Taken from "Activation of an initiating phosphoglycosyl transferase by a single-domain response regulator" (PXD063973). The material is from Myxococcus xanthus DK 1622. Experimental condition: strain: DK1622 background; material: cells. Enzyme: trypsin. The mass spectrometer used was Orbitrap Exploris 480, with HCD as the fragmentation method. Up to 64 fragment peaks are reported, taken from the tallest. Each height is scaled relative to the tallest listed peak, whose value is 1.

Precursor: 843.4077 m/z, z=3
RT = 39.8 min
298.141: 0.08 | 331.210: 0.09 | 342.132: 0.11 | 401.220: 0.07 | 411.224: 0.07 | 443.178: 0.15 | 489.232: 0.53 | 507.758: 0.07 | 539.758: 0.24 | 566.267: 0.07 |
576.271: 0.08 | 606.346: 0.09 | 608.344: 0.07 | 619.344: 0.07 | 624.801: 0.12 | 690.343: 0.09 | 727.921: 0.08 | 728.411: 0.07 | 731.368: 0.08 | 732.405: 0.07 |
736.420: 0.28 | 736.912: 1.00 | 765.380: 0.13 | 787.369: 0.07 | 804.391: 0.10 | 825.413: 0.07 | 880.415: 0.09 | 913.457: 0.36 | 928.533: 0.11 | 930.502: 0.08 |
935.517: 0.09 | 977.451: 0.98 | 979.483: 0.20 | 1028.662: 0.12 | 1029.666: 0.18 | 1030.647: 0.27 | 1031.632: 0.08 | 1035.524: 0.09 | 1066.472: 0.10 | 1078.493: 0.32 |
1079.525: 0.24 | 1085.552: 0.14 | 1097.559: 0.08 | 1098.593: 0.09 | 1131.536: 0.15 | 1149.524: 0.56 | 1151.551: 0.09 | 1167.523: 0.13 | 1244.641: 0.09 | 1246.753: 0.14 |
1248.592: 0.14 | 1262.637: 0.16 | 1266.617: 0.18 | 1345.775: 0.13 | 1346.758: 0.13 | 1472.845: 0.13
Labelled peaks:
331.210 → y3
489.232 → y9²⁺
507.758 → y10-CH4SO²⁺
539.758 → y10²⁺
566.267 → y11-H2O²⁺
576.271 → b5
765.380 → y7
804.391 → b7
880.415 → y8
913.457 → y9-CH4SO
977.451 → y9
1066.472 → b9
1078.493 → y10
1085.552 → y11-CH4SO
1131.536 → y11-H2O
1149.524 → y11
1167.523 → b10
1248.592 → b11-H2O
1262.637 → y12
Best candidate: IEEGFLDFDTVIATPDMM[Oxidation]GVVGR
Conf.: 0.55
Also possible: IEEGFLDFDTVIATPDM[Oxidation]MGVVGR, probability 0.45
These differ only in where the modification sits.
Protein's organism: Myxococcus xanthus